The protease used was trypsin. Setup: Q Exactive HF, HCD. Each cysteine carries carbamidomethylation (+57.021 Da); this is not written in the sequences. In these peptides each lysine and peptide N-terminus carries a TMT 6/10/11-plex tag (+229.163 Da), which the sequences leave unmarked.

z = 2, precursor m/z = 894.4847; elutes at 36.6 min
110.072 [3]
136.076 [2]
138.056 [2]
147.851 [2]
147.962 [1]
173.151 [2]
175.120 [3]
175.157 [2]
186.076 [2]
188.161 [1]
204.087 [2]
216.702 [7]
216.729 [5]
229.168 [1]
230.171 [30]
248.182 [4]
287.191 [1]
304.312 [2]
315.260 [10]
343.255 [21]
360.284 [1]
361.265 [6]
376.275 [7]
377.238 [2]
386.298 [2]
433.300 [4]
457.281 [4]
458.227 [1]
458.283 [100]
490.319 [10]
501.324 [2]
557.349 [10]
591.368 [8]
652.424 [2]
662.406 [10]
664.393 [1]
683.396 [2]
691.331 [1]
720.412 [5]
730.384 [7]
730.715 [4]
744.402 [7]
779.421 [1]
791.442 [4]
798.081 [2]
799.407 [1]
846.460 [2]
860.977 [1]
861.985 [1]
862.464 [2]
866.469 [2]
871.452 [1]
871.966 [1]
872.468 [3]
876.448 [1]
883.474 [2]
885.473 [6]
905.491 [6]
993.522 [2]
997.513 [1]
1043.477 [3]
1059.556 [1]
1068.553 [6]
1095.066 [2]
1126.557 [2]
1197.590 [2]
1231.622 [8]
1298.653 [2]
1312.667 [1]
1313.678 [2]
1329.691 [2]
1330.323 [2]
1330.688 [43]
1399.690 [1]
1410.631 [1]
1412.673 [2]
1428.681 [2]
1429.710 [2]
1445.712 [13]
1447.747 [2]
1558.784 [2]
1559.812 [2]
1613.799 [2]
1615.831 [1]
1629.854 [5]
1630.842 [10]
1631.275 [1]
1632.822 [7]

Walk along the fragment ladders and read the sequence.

The precursor ion at m/z 894.4847 carries charge 2+, so its neutral mass is 1786.955 Da.

The y ions, taken from the C-terminus, build up from water plus a proton (19.018):
y1 376.275: +357.257 = K(+229.16)
y2 433.300: +57.025 = G
y3 490.319: +57.019 = G
y4 591.368: +101.049 = T
y5 662.406: +71.038 = A
y6 791.442: +129.036 = E
y7 905.491: +114.049 = N
y8 1068.553: +163.062 = Y
y9 1231.622: +163.069 = Y
y10 1330.688: +99.066 = V
y11 1445.712: +115.024 = tentatively D
The gap from the last y ion to the whole peptide (MH+) is 342.25, which corresponds to L/I with the terminal +229.16

b series | from N-terminus | start H+ (1.007):
b1 343.255: +342.248 = L/I with the terminal +229.16
b2 458.283: +115.028 = tentatively D
b3 557.349: +99.066 = V
b4 720.412: +163.063 = Y
b5 883.474: +163.062 = Y
b6 997.513: +114.039 = N
b7 1126.557: +129.044 = E
b8 1197.590: +71.033 = A
b9 1298.653: +101.063 = T
What is left from the last b ion to MH+ less water: 471.30 = a gap that fits K(+229.16) + N (order open)

What the steps support is L{115.028}VYYNEATGGK; they leave the rest open. Mass does not tell L from I, so L stands for either.

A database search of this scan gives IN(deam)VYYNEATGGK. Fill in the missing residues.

Gap 115.028 -> N(deam) (115.027)
Calculated mass 1786.951 Da; observed 1786.955 Da.

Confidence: 0.99
Peak assignments:
  458.283 b(2)
  1330.688 y(10)
  230.171 whole tag
  343.255 b(1)
  1445.712 y(11)
  315.260 a(1)
  662.406 y(5)
  490.319 y(3)
  557.349 b(3)
  1231.622 y(9)
  591.368 y(4)
  376.275 y(1)
  885.473 parent-H2O++
  1068.553 y(8)
  905.491 y(7)
  720.412 b(4)
  433.300 y(2)
  791.442 y(6)
  883.474 b(5)
  1126.557 b(7)
  1428.681 y(11)-NH3
  1197.590 b(8)
  136.076 imm(Y)
  1313.678 y(10)-NH3
  1298.653 b(9)
  1412.673 b(11)
  997.513 b(6)
  1312.667 y(10)-H2O